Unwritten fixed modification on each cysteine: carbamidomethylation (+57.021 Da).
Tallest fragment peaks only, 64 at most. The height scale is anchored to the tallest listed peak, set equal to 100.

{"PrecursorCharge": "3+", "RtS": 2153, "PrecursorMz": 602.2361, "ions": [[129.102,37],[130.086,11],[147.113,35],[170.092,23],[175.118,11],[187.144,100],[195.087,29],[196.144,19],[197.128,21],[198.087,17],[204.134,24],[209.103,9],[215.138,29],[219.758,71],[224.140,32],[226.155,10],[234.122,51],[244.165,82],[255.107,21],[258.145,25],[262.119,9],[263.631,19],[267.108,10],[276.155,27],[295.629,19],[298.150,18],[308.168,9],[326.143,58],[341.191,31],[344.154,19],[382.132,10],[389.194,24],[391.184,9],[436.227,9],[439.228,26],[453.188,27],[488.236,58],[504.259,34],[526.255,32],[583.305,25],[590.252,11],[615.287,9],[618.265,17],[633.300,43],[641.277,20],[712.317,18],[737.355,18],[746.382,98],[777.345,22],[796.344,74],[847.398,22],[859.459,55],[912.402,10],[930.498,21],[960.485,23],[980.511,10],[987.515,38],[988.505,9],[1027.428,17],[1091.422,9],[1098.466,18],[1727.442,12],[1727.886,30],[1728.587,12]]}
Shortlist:
#1 NFDEHADAEADHM(ox)MR 0.45
#2 NFDEHADAEADHMM(ox)R 0.45
Protein: Ryanodine receptor (RyR, Q24498)
Protein positions: 1367-1381
Organism: Drosophila melanogaster
What each peak is for the leading candidate: 175.118: y1 | 234.122: a2 | 262.119: b2 | 263.631: y4-CH4SO 2+ | 295.629: y4 2+ | 389.194: y3-CH4SO | 453.188: y3 | 526.255: y4-CH4SO | 590.252: y4 | 641.277: y5-CH4SO | 712.317: y6-CH4SO | 1027.428: y9-CH4SO | 1091.422: y9
Probably mixed in: GGTGAIIEYHGK, charge 2, m/z 601.81; its peaks: 147.113: y1 | 204.134: y2 | 341.191: y3 | 344.154: b5 | 633.300: y5 | 746.382: y6 | 859.459: y7 | 930.498: y8 | 987.515: y9

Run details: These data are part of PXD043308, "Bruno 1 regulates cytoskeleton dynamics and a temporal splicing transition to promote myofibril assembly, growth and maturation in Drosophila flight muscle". The sample was obtained from Drosophila melanogaster. Experimental condition: material: flight muscle. The digestion used trypsin. Measured on Q Exactive HF (HCD).